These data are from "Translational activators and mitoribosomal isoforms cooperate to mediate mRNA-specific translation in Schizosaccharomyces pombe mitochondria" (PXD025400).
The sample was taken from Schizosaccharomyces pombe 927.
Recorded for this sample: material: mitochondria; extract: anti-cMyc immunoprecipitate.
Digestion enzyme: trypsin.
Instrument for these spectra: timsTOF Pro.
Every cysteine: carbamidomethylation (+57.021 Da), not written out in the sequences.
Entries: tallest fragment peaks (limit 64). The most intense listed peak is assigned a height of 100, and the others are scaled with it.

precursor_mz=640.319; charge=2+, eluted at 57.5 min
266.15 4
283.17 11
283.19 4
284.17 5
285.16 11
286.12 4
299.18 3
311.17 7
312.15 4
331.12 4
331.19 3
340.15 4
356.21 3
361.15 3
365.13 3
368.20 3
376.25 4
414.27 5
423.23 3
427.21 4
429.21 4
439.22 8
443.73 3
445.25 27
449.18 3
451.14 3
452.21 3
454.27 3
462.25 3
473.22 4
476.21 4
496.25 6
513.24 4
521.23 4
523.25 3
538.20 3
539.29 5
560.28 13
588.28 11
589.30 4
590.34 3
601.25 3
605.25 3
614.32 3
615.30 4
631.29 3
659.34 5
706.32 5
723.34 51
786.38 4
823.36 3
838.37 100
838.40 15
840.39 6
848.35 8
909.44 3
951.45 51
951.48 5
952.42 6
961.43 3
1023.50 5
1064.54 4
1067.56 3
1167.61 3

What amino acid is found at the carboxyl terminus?
Arginine, written R.

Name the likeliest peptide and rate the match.
- GGTLIDYDGNVR: 99%

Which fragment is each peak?
311.17 (b4-H2O); 445.25 (y4); 539.29 (b6-H2O); 560.28 (y5); 706.32 (y6-NH3); 723.34 (y6); 838.37 (y7); 951.45 (y8); 1064.54 (y9)

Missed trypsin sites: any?
The peptide contains none.

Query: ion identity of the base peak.
The signal at m/z 838.37 is annotated y7: the last 7 residues (DYDGNVR), charge 1+.

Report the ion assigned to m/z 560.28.
For m/z 560.28, the assignment is y5: the last 5 residues (DGNVR), charge 1+.